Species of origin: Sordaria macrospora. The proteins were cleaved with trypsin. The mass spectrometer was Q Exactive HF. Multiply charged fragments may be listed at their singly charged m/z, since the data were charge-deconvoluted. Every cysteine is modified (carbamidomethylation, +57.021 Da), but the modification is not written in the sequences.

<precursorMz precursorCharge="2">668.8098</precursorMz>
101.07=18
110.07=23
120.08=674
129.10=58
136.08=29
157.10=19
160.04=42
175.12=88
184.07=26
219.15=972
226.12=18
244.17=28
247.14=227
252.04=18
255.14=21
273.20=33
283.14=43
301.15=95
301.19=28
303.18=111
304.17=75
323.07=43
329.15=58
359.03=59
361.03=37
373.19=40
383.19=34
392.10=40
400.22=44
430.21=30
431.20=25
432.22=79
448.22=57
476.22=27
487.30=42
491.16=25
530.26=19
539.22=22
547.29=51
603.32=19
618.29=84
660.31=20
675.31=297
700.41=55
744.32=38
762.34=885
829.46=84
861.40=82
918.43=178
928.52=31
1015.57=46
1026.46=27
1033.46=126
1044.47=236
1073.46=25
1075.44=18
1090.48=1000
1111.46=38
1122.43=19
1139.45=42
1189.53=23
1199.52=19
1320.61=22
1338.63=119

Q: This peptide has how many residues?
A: The peptide has 14 residues.

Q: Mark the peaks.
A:
* 175.12 = y(1) +R
* 303.18 = y(3) +GA
* 432.22 = y(4) +E
* 618.29 = y(6) +GE
* 675.31 = y(7) +G
* 762.34 = y(8) +S
* 861.40 = y(9) +V
* 918.43 = y(10) +G
* 1033.46 = y(11) +S[+27.9949]
* 1090.48 = y(12) +G
* 247.14 = b(2) +FV
* 304.17 = b(3) +G
* 476.22 = b(5) +S[+27.9949]G
* 744.32 = y(8)-H2O
* 1073.46 = b(12)-H2O
* 219.15 = a(2)
* 448.22 = a(5)
* 129.10 = internal VG-CO
* 157.10 = internal VG
* 301.15 = internal GVSG
* 329.15 = internal VGS[+27.9949]G
* 120.08 = Imm-F

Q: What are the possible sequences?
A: FVGS[+27.9949]GVSGGEEGAR (very likely)

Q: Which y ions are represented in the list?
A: y1, y3, y4, y6, y7, y8, y9, y10, y11 and y12.

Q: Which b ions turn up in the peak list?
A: b2, b3 and b5.

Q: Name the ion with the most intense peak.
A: The identity of the m/z 1090.48 peak is y(12): the last 12 residues (GSGVSGGEEGAR), charge 1+.